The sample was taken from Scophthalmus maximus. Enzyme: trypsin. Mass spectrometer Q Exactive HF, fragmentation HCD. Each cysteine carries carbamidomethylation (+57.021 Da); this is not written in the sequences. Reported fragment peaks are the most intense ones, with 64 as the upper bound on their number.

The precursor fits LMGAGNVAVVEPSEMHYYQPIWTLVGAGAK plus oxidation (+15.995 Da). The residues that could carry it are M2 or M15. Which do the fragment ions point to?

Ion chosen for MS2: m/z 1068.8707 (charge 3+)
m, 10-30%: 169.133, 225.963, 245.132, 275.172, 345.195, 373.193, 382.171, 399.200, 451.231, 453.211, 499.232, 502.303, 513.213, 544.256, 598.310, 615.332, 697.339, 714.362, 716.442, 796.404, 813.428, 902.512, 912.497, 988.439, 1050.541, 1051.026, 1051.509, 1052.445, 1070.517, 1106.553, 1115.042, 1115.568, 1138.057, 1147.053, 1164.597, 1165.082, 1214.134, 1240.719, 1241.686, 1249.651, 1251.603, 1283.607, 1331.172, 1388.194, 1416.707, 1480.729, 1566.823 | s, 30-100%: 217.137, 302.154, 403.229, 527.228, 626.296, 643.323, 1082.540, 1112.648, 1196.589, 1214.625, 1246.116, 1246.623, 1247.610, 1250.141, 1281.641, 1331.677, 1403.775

When tested against y19²⁺ at 1082.540, y21²⁺ at 1196.589 and y23²⁺ at 1281.641, the placement at M15 holds and the placement at M2 does not. The peptide is LMGAGNVAVVEPSEM[Oxidation]HYYQPIWTLVGAGAK, with the modification on M15.

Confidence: very strong, 99%
Assigned peaks:
a2	217.137
b2	245.132
y3	275.172
b3	302.154
a4	345.195
b4	373.193
y5	403.229
y6	502.303
b6-NH3	527.228
b6	544.256
a7	615.332
b7-NH3	626.296
b7	643.323
b8-NH3	697.339
b8	714.362
b9-NH3	796.404
b9	813.428
y9	902.512
b10	912.497
y19²⁺	1082.540
y11	1112.648
y20-H2O²⁺	1138.057
y20²⁺	1147.053
y21²⁺	1196.589
y12	1240.719
y22²⁺	1246.116
y22²⁺ isotope	1246.623
y23²⁺	1281.641
y24²⁺	1331.172
y24²⁺ isotope	1331.677
y25²⁺	1388.194
y13	1403.775
y26²⁺	1416.707
y28²⁺	1480.729
y14	1566.823